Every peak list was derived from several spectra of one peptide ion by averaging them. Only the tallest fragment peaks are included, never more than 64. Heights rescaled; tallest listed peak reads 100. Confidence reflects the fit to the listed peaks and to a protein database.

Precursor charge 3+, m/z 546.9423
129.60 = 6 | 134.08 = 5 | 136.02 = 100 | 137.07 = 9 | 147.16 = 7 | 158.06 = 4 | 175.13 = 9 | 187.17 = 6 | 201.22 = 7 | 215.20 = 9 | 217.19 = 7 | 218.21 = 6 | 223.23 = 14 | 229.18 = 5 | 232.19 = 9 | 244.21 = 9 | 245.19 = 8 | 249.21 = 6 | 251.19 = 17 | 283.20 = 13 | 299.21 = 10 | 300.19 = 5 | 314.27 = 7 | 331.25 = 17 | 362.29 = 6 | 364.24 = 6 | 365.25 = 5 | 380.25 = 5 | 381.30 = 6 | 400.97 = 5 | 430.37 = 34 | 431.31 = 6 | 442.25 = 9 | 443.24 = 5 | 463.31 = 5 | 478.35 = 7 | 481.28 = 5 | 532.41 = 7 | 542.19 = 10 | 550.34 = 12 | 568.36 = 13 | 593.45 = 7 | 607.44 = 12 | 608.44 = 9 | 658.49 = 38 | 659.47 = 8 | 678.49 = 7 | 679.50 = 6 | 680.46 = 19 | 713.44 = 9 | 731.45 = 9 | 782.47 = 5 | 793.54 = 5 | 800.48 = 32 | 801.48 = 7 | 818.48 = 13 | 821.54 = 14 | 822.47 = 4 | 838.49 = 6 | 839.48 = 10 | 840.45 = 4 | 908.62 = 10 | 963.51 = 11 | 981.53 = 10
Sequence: HLETSYSYLDVVGR (confidence 99%)
Formula: C73H111N19O24 | Monoisotopic mass: 1637.8049 Da | Share of listed intensity explained: 62%
Peak identities: 136.02 immonium Y, 175.13 y1, 215.20 y2-NH3, 223.23 a2, 232.19 y2, 251.19 b2, 314.27 y3-NH3, 331.25 y3, 362.29 b3-H2O, 380.25 b3, 430.37 y4, 431.31 y4 13C, 463.31 b4-H2O, 481.28 b4, 550.34 b5-H2O, 568.36 b5, 658.49 y6, 659.47 y6 13C, 713.44 b6-H2O, 731.45 b6, 800.48 b7-H2O, 801.48 b7-H2O 13C, 818.48 b7, 821.54 y7, 822.47 y7 13C, 908.62 y8, 963.51 b8-H2O, 981.53 b8

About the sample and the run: Species sampled: Zea mays. Note that fragmentation was by HCD. Fragment masses are of low resolution, good to about 0.5 m/z.